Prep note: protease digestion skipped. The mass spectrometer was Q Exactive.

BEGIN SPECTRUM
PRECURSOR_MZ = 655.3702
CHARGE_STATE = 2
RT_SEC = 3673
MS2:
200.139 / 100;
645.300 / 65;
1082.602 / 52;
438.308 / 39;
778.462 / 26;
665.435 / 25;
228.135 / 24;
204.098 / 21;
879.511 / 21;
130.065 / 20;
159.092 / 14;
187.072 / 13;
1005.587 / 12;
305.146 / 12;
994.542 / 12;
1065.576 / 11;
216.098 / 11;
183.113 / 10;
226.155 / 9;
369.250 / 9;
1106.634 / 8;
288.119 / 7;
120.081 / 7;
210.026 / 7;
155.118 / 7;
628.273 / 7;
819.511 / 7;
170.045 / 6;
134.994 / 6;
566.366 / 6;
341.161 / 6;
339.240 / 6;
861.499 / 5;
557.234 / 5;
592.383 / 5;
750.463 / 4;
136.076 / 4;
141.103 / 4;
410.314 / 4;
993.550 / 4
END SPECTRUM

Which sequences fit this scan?
NIPKLVPGWTNA (confidence 0.99)

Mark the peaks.
159.092 imm. W, 187.072 y2-NH3, 200.139 a2, 204.098 y2, 216.098 internal-TN, 226.155 internal-PK, 228.135 b2, 288.119 y3-NH3, 305.146 y3, 339.240 internal-IPK, 341.161 internal-PGW, 438.308 internal-PKLV, 566.366 b5, 592.383 internal-PKLVPG, 628.273 y6-NH3, 645.300 y6, 665.435 b6, 819.511 b8, 1005.587 b9, 1065.576 y10-NH3, 1082.602 y10, 1106.634 b10

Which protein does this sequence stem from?
tRNA-dihydrouridine(47) synthase [NAD(P)(+)] (GEV33_007190, A0A8J6LCL1), residues 104 to 115.

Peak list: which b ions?
b2, b5, b6, b8, b9 and b10.

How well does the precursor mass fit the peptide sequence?
Since the calculated m/z is 655.3668, the error works out to +5.2 ppm.

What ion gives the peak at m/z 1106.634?
m/z: 1106.634 | Ion: b10 | Description: the first 10 residues (NIPKLVPGWT), charge 1+